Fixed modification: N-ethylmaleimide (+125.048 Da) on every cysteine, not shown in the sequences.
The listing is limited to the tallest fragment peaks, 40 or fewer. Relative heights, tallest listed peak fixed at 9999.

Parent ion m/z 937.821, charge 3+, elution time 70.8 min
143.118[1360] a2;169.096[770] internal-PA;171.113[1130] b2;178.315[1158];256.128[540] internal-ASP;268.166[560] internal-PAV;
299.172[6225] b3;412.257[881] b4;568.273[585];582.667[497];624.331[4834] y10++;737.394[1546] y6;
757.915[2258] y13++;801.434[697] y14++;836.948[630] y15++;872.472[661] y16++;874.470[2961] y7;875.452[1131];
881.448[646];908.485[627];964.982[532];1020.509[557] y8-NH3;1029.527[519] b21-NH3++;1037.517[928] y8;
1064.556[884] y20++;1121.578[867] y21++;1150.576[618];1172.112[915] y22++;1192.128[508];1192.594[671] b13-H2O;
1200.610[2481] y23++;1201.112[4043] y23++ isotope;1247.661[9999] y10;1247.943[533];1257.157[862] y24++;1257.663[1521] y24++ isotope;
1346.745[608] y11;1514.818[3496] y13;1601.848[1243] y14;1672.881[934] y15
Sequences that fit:
1. AVQIGTNAQNAAASPAVPLYHLSSQFR | 99%
Modified residues: none
Chemical formula: C124H195N37O38
Theoretical neutral mass: 2810.4464 Da
Bond coverage: 15 of 26
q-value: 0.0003
Residues whose order the peaks leave open: A1-V2, A8-A11, P15-A16, P18-L19, L22-R27

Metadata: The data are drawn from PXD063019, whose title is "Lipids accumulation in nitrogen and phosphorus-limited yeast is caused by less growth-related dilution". The study's record names Yarrowia lipolytica and Rhodotorula toruloides. The sample: strain: IFO0880; material: cells; method: label-free data-dependent acquisition, Orbitrap Fusion Lumos. Digestion protease: trypsin. Which fragmentation method? HCD.